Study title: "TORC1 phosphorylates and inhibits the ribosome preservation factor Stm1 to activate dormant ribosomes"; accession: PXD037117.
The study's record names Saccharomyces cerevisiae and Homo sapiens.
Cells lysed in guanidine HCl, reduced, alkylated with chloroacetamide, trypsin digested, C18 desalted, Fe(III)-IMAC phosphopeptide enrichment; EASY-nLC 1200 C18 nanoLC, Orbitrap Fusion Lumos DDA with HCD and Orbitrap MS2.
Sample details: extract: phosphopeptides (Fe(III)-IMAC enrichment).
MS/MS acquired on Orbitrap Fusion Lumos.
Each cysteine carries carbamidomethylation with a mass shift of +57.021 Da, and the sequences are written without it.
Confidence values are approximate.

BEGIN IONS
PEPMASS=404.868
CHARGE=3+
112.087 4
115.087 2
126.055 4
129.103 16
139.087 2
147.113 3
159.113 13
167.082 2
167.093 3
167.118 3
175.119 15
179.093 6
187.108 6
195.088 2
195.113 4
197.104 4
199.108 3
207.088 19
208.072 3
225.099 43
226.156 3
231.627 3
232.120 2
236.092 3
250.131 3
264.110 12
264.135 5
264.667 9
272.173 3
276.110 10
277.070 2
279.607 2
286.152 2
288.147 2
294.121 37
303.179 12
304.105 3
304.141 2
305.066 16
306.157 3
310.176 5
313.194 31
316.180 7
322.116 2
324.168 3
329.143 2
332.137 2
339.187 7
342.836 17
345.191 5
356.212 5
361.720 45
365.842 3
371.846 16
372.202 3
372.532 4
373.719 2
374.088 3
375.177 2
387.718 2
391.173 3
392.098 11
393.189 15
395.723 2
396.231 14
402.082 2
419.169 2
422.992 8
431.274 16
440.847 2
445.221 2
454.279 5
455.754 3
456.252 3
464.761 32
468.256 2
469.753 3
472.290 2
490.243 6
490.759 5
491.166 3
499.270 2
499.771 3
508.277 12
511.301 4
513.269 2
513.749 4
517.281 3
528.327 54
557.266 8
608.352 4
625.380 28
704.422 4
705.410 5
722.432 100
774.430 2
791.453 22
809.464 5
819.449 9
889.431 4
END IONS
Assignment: VSHS[+79.9663]PPPKQR, probability 0.99
Formula: C49H82N17O17P | Theoretical neutral mass: 1211.5812 Da | Share of listed intensity explained: 71% | Stretches of unproven order: none
Peak assignments:
| m/z | ion |
|---|---|
| 722.432 | y6 |
| 528.327 | y4 |
| 361.720 | y6²⁺ |
| 225.099 | int SH |
| 464.761 | y8-H3PO4²⁺ |
| 313.194 | y5²⁺ |
| 625.380 | y5 |
| 791.453 | y7-H3PO4 |
| 207.088 | int SH-H2O |
| 342.836 | y8³⁺ |
| 371.846 | y9³⁺ |
| 431.274 | y3 |
| 305.066 | int HS[+79.9663] |
| 393.189 | b4-H3PO4 |
| 175.119 | y1 |
| 396.231 | y7-H3PO4²⁺ |
| 159.113 | a2 |
| 508.277 | y9-H3PO4²⁺ |
| 303.179 | y2 |
| 392.098 | int SHS[+79.9663] |
| 264.667 | y4²⁺ |
| 557.266 | y9²⁺ |
| 187.108 | b2 |
| 490.243 | b5-H3PO4 |
| 705.410 | y6-NH3 |
| 195.113 | int PP |
| 889.431 | y7 |
| 511.301 | y4-NH3 |
| 197.104 | int SH-CO |
| 112.087 | imm. R-NH3 |
| 608.352 | y5-NH3 |
| 513.749 | y8²⁺ |
| 306.157 | b3-H2O |
| 491.166 | b4 |
| 226.156 | int PK |
| 374.088 | int SHS[+79.9663]-H2O |
| 167.118 | int PP-CO |
| 324.168 | b3 |
| 445.221 | y7²⁺ |
| 286.152 | y2-NH3 |
| 277.070 | int HS[+79.9663]-CO |